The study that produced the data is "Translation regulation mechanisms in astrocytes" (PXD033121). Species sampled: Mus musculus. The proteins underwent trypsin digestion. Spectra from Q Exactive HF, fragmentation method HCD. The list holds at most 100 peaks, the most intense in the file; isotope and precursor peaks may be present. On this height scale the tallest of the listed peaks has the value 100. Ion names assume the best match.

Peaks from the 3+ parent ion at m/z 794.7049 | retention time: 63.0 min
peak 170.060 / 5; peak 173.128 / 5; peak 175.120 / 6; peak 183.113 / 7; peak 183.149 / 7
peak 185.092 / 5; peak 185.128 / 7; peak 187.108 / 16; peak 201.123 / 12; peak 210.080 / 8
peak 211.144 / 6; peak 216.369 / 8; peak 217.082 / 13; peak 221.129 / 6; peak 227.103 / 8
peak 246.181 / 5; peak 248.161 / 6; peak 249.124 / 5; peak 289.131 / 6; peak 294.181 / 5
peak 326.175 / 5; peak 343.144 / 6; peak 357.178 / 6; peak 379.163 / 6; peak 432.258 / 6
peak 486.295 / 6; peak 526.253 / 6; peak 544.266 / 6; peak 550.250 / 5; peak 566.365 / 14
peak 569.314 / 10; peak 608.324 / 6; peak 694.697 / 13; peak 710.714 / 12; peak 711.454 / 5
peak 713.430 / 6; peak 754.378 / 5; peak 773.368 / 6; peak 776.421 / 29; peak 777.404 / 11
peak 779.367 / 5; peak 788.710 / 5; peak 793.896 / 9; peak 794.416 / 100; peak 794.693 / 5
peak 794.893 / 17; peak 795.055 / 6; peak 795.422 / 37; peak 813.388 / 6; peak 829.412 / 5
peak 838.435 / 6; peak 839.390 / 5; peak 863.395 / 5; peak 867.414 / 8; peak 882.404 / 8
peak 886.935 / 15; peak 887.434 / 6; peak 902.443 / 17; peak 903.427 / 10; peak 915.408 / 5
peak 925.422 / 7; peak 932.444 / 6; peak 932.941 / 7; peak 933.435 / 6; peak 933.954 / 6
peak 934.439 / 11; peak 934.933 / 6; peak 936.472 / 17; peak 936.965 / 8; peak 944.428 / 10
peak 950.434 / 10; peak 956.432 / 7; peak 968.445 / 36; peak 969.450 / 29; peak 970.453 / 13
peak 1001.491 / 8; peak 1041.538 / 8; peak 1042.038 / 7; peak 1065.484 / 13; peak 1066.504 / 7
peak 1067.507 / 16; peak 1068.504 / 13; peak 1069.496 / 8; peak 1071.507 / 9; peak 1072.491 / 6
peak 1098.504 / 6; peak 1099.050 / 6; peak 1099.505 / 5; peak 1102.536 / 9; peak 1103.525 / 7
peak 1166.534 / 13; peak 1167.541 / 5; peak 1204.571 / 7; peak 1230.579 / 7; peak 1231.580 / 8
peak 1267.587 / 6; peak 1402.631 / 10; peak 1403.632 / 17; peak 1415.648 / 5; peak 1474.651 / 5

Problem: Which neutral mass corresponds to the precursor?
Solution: From (m/z − 1.00728) × 3 we get 2381.093 Da.

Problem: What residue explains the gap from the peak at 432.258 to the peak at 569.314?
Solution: The observed gap, 137.056, agrees with the residue mass of histidine (H), 137.059.

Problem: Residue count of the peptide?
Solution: Length: 19 residues.

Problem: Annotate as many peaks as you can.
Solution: 173.128 a2; 183.113 b2-H2O; 201.123 b2; 246.181 y2; 343.144 b3-H2O; 379.163 internal-ASGY; 432.258 y3; 569.314 y4; 773.368 prec-CH4SO(3+); 788.710 prec-H2O(3+); 838.435 y6-CH4SO; 867.414 b8; 902.443 y6; 950.434 b9-H2O; 968.445 b9; 969.450 b9 13C; 970.453 b9 13C2; 1001.491 y7-CH4SO; 1065.484 y7; 1098.504 b10-NH3; 1099.505 b10-NH3 13C; 1102.536 y8-CH4SO; 1166.534 y8; 1167.541 y8 13C; 1267.587 y9

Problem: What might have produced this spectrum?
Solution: LSC(cam)KASGYTFTTYWM(ox)HWVK - 99%